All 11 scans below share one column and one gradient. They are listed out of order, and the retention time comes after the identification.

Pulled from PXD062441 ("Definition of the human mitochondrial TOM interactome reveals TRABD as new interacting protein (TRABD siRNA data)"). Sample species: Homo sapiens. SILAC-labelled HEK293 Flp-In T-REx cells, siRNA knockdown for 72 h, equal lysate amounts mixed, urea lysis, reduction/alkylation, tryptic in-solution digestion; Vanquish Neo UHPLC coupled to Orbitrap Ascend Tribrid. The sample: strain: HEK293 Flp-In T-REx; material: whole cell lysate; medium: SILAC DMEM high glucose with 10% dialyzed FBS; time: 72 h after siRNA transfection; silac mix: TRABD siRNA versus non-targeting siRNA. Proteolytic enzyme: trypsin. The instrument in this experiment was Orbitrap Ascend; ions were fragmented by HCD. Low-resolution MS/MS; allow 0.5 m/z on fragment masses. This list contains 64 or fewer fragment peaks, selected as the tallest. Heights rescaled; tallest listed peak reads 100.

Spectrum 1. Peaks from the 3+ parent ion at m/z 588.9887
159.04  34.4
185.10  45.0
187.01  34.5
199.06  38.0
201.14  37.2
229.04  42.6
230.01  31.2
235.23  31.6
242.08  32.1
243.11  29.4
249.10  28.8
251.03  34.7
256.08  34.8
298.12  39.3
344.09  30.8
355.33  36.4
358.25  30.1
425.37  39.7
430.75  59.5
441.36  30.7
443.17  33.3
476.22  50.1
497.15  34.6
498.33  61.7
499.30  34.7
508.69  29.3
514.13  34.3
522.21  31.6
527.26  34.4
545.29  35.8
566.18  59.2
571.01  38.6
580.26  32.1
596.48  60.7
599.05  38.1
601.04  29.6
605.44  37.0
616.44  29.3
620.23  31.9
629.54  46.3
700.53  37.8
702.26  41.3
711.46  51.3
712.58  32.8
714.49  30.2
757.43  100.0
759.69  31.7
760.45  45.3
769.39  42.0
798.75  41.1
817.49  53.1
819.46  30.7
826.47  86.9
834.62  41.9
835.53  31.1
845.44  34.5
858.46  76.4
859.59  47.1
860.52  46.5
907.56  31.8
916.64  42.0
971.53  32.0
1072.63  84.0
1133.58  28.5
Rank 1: IDDVLHTLTGAMSLLR(+10) (99%)
Annotation:
185.10	y1
201.14	a2
229.04	b2
298.12	y2
344.09	b3
443.17	b4
498.33	y4
605.44	y11++
700.53	y6
711.46	y13++
757.43	y7
769.39	y14++
826.47	y15++
858.46	y8
859.59	y8 M+1
907.56	b8
971.53	y9
1072.63	y10
tR = 71.4 min

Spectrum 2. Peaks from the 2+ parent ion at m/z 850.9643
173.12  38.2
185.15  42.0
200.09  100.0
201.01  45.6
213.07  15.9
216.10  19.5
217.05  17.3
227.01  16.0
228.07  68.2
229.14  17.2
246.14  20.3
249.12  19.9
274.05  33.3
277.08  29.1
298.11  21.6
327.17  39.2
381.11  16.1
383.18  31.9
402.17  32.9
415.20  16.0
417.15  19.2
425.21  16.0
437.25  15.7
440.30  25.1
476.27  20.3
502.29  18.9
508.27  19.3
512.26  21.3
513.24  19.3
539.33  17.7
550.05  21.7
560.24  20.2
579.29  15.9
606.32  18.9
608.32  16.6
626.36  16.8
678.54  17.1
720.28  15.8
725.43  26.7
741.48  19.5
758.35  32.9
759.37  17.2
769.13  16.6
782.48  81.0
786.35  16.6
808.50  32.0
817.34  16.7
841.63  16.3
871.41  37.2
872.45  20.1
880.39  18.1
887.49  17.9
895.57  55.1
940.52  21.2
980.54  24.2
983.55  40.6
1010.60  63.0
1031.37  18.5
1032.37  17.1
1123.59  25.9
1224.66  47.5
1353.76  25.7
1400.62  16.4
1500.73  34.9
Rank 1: TVFETLDIGWQLLR(+10) (99%)
Annotation:
173.12	a2
185.15	y1
298.11	y2
539.33	y4
560.24	b5-H2O
725.43	y5
782.48	y6
895.57	y7
1010.60	y8
1123.59	y9
1224.66	y10
1353.76	y11
1500.73	y12
tR = 72.2 min

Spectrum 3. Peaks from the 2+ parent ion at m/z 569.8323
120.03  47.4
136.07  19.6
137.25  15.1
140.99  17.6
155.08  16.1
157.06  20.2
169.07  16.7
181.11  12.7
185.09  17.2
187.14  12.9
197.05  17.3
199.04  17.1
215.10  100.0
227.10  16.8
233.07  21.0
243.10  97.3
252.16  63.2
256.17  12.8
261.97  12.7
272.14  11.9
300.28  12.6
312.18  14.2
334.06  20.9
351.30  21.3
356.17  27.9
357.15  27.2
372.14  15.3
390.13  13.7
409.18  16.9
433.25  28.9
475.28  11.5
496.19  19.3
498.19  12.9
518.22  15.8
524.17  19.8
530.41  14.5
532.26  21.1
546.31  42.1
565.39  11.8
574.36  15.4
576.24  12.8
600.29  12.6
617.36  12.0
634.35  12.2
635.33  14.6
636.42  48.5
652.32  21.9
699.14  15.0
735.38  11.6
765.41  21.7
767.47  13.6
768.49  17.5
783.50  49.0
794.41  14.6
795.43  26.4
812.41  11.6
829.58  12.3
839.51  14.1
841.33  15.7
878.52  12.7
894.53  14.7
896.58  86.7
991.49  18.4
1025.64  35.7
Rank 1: IELFADVVPK(+8) (99%)
Annotation:
120.03	Imm-F
155.08	y1
215.10	a2
243.10	b2
252.16	y2
351.30	y3
356.17	b3
475.28	a4
565.39	y5
574.36	b5
636.42	y6
783.50	y7
878.52	y8-H2O
896.58	y8
1025.64	y9
tR = 61.8 min

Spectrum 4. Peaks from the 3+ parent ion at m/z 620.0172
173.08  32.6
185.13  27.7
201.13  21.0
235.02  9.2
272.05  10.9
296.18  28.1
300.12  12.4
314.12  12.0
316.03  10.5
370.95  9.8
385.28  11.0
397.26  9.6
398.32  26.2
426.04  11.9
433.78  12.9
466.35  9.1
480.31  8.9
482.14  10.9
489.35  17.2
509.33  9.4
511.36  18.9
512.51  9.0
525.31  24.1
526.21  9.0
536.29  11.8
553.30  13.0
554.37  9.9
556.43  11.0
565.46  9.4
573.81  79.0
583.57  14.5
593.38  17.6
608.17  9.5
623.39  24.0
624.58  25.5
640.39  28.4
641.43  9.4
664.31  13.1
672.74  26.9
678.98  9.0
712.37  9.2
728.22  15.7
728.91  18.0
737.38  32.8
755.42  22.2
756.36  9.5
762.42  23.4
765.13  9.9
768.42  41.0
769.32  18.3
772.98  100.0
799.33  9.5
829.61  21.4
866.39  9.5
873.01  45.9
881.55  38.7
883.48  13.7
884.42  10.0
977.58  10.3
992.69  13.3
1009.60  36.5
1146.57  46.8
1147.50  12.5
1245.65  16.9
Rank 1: LSIAEVVHQLQEIAAAR(+10) (99%)
Annotation:
173.08	a2
185.13	y1
201.13	b2
296.18	b3-H2O
314.12	b3
385.28	b4
398.32	y4
480.31	b9-H2O++
489.35	b9++
511.36	y5
573.81	y10++
623.39	y11++ or y6-NH3
640.39	y6
641.43	y6 M+1
712.37	b7
737.38	y13++
768.42	y7
769.32	y7 M+1
772.98	y14++
829.61	y15++
873.01	y16++
881.55	y8
977.58	b9
1009.60	y9
1146.57	y10
1147.50	y10 M+1
1245.65	y11
tR = 75.7 min

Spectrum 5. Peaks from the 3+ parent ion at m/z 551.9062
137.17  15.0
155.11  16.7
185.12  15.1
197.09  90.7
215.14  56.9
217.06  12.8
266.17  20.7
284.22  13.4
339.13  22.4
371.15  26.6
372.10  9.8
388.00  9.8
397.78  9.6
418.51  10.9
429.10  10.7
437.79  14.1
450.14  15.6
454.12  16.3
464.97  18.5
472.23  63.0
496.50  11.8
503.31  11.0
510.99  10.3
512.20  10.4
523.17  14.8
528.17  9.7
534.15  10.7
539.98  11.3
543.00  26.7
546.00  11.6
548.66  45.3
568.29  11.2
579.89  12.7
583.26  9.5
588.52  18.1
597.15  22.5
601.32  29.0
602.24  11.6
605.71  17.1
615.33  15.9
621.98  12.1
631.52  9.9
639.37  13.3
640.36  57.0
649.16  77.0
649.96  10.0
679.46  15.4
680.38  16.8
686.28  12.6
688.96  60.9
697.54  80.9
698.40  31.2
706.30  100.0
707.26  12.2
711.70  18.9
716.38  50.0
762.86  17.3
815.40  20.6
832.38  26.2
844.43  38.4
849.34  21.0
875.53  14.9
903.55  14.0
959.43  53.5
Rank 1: ELNSNHDGADETSEK(+8) (99%)
Annotation:
137.17	y1-H2O
155.11	y1
215.14	a2
266.17	y2-H2O
284.22	y2
371.15	y3
472.23	y4
546.00	prec-H2O+++
548.66	y10++
601.32	y5
602.24	y5 M+1
605.71	y11++
649.16	y12++
686.28	b13++
706.30	y13++
716.38	y6
762.86	y14++
844.43	y8
849.34	b8-H2O
959.43	y9
tR = 13.3 min

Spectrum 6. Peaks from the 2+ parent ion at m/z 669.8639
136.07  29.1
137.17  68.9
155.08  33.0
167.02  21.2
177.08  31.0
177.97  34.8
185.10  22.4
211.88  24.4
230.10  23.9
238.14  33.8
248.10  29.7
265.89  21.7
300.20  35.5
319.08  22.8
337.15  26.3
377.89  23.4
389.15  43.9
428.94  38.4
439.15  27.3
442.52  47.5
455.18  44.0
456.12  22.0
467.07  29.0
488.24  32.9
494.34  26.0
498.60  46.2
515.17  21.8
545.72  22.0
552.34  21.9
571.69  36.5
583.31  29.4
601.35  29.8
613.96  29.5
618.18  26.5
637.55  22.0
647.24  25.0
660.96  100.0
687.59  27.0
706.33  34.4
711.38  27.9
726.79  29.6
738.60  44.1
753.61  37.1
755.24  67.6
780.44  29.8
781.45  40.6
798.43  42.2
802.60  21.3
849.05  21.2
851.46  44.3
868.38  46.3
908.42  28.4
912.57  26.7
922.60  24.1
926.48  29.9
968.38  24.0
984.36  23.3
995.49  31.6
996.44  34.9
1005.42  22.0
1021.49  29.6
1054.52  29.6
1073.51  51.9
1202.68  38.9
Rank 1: K(+8)EAAENSLVAYK(+8) (99%)
Annotation:
136.07	Imm-Y
137.17	y1-H2O
155.08	y1
238.14	a2
248.10	b2-H2O
300.20	y2-H2O
319.08	b3-H2O
337.15	b3
389.15	y3
488.24	y4
583.31	y5-H2O
601.35	y5
660.96	prec-H2O++
851.46	b8
1021.49	b10
1073.51	y10
1202.68	y11
tR = 27.1 min

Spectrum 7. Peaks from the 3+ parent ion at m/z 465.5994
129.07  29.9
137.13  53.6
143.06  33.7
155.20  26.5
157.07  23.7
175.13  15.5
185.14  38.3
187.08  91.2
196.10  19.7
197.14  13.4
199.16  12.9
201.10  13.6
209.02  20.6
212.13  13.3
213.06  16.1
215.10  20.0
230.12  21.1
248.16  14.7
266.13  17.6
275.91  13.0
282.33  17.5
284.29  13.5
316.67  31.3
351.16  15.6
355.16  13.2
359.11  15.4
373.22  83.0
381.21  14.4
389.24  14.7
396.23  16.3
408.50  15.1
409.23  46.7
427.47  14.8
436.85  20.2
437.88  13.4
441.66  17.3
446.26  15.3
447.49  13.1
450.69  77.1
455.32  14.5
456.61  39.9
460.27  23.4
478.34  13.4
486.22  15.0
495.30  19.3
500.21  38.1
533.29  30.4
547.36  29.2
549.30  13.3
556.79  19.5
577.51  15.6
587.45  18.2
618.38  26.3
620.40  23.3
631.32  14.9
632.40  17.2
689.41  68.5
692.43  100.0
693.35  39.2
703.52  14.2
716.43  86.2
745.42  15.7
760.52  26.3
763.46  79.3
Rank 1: R(+10)IEPADAHVLQK(+8) (99%)
Annotation:
137.13	y1-H2O
155.20	y1
381.21	a3
396.23	y3
409.23	b3
450.69	b8++
478.34	y4-NH3 or a4
495.30	y4
500.21	b9++
556.79	b10++
577.51	b5
632.40	y5
692.43	b6
693.35	b6 M+1
703.52	y6
763.46	b7
tR = 27.2 min

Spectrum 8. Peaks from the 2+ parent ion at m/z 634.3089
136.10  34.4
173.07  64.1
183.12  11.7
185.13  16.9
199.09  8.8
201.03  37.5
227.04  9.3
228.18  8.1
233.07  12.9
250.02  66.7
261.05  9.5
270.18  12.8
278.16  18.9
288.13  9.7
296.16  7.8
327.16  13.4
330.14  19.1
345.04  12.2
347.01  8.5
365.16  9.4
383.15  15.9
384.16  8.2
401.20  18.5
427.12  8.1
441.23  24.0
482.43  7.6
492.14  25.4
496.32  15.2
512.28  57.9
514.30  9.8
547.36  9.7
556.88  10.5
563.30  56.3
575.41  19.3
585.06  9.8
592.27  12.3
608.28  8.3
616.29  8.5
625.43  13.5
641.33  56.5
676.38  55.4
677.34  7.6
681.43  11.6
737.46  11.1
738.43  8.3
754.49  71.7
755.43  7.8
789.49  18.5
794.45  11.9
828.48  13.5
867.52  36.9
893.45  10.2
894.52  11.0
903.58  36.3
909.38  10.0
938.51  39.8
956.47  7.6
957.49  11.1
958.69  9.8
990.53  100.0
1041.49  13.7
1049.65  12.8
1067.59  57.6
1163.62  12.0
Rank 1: NYSNLLAFC(cam)R(+10) (99%)
Annotation:
136.10	Imm-Y
185.13	y1
250.02	a2
261.05	b2-NH3
278.16	b2
327.16	y2-H2O
345.04	y2
365.16	b3
492.14	y3
563.30	y4
592.27	b5
625.43	prec-H2O++
676.38	y5
677.34	y5 M+1
789.49	y6
903.58	y7
990.53	y8
tR = 54.3 min

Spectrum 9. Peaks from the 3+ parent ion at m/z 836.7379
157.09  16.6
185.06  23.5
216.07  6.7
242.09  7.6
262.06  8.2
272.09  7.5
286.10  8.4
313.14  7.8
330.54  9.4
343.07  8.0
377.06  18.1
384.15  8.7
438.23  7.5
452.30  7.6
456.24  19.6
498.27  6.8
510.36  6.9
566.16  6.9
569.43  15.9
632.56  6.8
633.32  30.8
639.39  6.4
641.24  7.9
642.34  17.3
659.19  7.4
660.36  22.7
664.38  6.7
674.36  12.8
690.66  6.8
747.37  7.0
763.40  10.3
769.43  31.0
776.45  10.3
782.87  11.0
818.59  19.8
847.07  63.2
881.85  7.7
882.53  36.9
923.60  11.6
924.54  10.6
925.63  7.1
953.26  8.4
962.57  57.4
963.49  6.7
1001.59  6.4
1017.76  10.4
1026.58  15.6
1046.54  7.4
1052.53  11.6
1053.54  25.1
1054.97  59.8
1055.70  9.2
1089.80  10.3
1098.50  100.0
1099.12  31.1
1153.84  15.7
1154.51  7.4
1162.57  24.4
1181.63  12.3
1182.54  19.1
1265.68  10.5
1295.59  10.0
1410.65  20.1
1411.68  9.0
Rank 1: ALQSGQC(cam)AGAALDVFTEEPPR(+10)DR(+10) (99%)
Annotation:
157.09	a2 or b3++
185.06	y1 or b2
313.14	b3
510.36	y8++
633.32	y10++
642.34	y5-H2O or y17+++
660.36	y5
690.66	y11++
747.37	y12++
769.43	y21-H2O+++
782.87	y13++
818.59	y14++
847.07	y15++
882.53	y16++
962.57	y17++
1001.59	y8-H2O
1026.58	y18++
1054.97	y19++
1098.50	y20++
1162.57	y21++ or b22++
1265.68	y10
tR = 56.1 min

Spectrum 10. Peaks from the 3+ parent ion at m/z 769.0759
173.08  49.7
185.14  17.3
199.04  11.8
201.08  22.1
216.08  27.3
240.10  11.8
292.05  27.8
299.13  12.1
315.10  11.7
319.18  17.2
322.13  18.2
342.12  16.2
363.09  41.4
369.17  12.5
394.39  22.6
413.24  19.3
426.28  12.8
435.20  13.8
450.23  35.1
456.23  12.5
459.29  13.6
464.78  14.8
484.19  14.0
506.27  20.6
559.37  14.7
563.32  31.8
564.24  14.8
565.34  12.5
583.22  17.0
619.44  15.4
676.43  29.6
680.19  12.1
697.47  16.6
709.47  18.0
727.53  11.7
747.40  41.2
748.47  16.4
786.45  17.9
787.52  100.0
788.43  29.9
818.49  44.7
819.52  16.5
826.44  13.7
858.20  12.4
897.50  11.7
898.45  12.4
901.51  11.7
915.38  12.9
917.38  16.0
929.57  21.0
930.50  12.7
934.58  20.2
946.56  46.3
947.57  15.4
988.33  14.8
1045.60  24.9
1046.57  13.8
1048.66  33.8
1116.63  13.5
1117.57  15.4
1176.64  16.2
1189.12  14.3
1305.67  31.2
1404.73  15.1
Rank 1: C(cam)MALAQLLVEQNFPAIAIHR(+10) (99%)
Annotation:
185.14	y1
292.05	b2
322.13	y2
363.09	b3
394.39	y7++
435.20	y3
506.27	y4
619.44	y5
787.52	y7
901.51	b8
915.38	y16++
934.58	y8
1048.66	y9
1176.64	y10
1305.67	y11
1404.73	y12
tR = 71.5 min

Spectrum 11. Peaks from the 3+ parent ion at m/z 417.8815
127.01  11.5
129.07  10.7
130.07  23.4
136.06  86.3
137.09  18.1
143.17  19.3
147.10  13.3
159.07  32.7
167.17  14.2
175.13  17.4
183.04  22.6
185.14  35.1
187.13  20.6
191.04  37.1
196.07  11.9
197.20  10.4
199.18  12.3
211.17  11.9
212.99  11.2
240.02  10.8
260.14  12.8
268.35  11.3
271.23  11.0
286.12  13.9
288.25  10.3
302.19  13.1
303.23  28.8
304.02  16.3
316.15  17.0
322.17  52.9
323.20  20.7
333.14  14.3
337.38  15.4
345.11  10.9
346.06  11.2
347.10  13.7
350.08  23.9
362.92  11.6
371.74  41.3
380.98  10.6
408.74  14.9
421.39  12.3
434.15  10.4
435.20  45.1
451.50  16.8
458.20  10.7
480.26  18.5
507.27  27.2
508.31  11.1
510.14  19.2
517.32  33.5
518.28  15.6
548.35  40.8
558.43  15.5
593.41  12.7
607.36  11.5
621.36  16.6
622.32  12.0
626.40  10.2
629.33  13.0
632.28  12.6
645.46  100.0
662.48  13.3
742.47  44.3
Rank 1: YWC(cam)PPLLHR(+10) (99%)
Annotation:
136.06	Imm-Y
159.07	Imm-W
185.14	y1
322.17	y2
350.08	b2
371.74	y6++
435.20	y3
510.14	b3
548.35	y4
645.46	y5
742.47	y6
tR = 52.0 min